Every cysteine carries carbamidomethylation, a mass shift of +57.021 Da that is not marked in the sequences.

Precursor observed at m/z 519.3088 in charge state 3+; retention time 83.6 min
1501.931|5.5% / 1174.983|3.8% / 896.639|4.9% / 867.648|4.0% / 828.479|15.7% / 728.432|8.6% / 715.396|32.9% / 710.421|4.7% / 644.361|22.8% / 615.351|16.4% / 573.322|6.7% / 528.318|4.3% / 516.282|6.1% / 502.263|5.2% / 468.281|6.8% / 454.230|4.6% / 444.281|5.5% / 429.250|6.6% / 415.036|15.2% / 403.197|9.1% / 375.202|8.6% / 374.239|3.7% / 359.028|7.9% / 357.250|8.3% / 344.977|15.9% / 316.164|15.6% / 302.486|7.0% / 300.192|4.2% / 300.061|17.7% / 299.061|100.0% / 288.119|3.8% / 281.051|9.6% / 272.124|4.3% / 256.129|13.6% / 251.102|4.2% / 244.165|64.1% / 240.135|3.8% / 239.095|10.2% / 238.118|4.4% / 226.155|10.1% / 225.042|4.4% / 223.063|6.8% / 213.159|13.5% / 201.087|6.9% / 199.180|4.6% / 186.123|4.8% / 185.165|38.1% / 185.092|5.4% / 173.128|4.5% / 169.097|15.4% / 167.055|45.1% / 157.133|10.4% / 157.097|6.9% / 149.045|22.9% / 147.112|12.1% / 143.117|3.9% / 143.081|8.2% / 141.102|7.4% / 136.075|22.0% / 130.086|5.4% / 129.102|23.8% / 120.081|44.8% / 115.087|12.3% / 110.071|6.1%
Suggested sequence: VLSPAFILAAESLPK
Reliability: 0.99
Monoisotopic mass: 1554.9021 Da; Precursor error: +1.6 ppm; Explained intensity: 48%; Bond coverage: 12 of 14; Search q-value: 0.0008; Protein: Collagen alpha-3(VI) chain (COL6A3, P12111); Position in protein: 987-1001; Taxon: Homo sapiens; Cleavage: one end was not made by the enzyme
Explained peaks:
147.11,y1
244.17,y2
357.25,y3
444.28,y4
573.32,y5
644.36,y6
715.40,y7
828.48,y8
213.16,b2
300.19,b3
468.28,b5
615.35,b6
728.43,b7
129.10,y1-18
130.09,y1-17
226.16,y2-18
710.42,b7-18
185.17,a2
238.12,internal-SPA-18
256.13,internal-SPA
272.12,internal-AAE
288.12,internal-AES
316.16,internal-PAF
403.20,internal-SPAF
429.25,internal-PAFI
120.08,immonium F

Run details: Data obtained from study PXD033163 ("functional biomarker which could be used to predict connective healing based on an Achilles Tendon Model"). The sample was obtained from Homo sapiens. Sample conditions: material: Achilles tendon biopsy; clinical group: acute Achilles tendon rupture; method: C18 nanoLC, Q Exactive HF, data-dependent HCD. Proteins were cut into peptides with trypsin. Fragmentation used: HCD.